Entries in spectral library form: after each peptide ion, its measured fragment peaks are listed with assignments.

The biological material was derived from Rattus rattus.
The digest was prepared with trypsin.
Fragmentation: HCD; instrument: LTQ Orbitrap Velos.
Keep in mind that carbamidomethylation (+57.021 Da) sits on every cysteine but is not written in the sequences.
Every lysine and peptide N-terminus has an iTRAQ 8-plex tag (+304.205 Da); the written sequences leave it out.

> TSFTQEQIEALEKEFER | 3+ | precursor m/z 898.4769
101.07 33 immonium Q
102.06 23 immonium E
139.09 15
141.09 27
143.10 20
145.11 23
147.11 19
157.10 13
158.09 13 y1-17
159.10 16
175.12 88 y1
201.18 100
203.18 66
205.19 32
207.11 13
212.10 14
219.19 31
221.19 20
230.11 27
231.11 14
240.10 22
241.08 23
258.11 19
318.15 15
362.23 23
388.25 41
392.24 15
406.26 35 b1
451.23 26 y3
467.23 31
475.28 35 b2-18
493.29 45 b2
580.27 24 y4
612.36 22 a3
622.35 22 b3-18
640.35 45 b3
723.39 29 b4-18
741.41 23 b4
869.47 25 b5
998.50 19 b6
How sure: 0.99